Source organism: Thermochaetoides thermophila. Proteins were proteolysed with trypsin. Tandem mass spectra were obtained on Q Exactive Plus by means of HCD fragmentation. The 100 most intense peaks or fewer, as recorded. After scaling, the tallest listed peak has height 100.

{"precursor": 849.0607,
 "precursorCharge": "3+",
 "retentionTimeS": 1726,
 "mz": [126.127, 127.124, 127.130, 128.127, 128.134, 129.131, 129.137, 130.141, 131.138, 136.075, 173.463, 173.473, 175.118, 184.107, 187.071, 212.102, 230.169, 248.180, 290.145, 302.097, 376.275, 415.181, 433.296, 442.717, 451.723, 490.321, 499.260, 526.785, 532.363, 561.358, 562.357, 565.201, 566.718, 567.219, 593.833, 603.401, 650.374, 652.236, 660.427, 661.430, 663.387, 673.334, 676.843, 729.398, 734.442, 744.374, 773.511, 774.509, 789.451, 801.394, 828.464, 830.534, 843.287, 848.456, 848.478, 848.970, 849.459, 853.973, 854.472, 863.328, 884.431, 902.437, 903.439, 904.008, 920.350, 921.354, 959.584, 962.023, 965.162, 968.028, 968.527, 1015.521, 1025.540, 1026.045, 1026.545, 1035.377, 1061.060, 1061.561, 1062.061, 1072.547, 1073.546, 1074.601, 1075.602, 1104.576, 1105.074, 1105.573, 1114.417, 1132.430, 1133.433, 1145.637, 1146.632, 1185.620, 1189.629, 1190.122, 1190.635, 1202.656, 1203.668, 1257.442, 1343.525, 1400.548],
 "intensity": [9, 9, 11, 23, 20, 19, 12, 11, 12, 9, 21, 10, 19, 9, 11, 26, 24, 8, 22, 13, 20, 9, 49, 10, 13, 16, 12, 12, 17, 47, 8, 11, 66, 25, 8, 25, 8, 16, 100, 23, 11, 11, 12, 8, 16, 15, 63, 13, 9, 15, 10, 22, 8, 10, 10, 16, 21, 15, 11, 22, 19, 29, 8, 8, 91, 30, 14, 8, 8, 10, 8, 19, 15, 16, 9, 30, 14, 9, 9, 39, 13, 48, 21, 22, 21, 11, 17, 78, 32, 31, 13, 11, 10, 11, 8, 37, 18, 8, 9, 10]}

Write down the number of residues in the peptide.
Peptide length = 22 residues.

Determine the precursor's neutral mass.
That works out to 2544.160 Da: (m/z − 1.00728) × 3.

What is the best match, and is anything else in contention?
[+229.1629]-FLAVIGEDAGPNPN[+0.9840]GPNSC[+57.0215]DDR
Est. probability: 99%

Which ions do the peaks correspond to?
y1 175.118
y2 290.145
y4 565.201
y5 652.236
y7 863.328
y8 920.350
y9 1035.377
y10 1132.430
y10^2+ 566.718
y12 1343.525
y13 1400.548
b2 490.321
b3 561.358
b4 660.427
b5 773.511
b6 830.534
b8 1074.601
b9 1145.637
b10 1202.656
y10-H2O 1114.417
int PN-CO 184.107
int GE 187.071
int PN 212.102
int GED 302.097
int IGED 415.181
cleaved tag 230.169
reporter ion 126.127
reporter ion 127.124
reporter ion 127.130
reporter ion 128.127
reporter ion 128.134
reporter ion 129.131
reporter ion 129.137
reporter ion 130.141
reporter ion 131.138
b3 isotope 562.357
y10^2+ isotope 567.219
b4 isotope 661.430
b5 isotope 774.509
y8 isotope 921.354
b8 isotope 1075.602
y10 isotope 1133.433
b9 isotope 1146.632
b10 isotope 1203.668

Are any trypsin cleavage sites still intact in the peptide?
The peptide contains none.

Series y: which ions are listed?
y1, y2, y4, y5, y7, y8, y9, y10, y12 and y13.

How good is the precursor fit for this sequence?
-5.9 ppm, based on a calculated m/z of 849.0657.